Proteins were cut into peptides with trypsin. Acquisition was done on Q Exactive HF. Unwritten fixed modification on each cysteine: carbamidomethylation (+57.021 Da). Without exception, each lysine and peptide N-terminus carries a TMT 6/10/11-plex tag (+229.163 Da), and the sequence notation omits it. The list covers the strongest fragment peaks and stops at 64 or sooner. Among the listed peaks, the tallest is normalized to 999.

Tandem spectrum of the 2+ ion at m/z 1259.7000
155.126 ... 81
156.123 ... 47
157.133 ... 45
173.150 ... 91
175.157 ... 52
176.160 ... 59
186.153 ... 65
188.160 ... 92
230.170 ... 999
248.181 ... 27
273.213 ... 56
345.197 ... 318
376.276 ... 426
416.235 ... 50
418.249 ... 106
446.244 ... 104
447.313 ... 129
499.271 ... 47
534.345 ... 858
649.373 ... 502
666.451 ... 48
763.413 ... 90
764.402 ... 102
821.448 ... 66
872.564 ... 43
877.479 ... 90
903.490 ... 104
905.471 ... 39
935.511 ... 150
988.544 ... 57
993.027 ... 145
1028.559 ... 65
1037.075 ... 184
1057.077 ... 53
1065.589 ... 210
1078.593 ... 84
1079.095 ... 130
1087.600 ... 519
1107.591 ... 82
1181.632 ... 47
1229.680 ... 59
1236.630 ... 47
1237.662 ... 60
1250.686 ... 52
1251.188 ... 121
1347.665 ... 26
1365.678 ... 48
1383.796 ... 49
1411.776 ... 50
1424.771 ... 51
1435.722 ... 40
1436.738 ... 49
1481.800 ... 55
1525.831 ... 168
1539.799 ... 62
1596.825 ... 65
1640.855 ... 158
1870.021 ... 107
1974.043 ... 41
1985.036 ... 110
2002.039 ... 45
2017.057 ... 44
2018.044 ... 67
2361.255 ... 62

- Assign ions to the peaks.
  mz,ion
376.276,y1 +K
447.313,y2 +A
534.345,y3 +S
649.373,y4 +D
764.402,y5 +D
877.479,y6 +L
1107.591,y8 +MV
1236.630,y9 +E
1365.678,y10 +E
988.544,y13(2+) +PKR
1037.075,y14(2+) +P
1087.600,y15(2+) +T
345.197,b1 +D
446.244,b2 +T
821.448,b10(2+)
1870.021,b12 +LD
935.511,b12(2+)
1985.036,b13 +D
993.027,b13(2+)
1347.665,y10-H2O
1028.559,y14-NH3(2+)
1078.593,y15-H2O(2+)
1079.095,y15-NH3(2+)
763.413,b9-NH3(2+)
418.249,a2
1250.686,precursor-H2O(2+)
1251.188,precursor-NH3(2+)
230.170,cleaved tag

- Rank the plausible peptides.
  {"DTPPKREEMVLDDSAK": 0.99}

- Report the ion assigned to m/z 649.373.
  Ion y4 is the peak at m/z 649.373: the last 4 residues (DSAK), charge 1+.

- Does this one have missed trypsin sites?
  2: after K5 and R6.

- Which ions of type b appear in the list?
  b1, b2, b10, b12 and b13.

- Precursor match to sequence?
  m/z (calc) = 1259.6931; error = +5.4 ppm.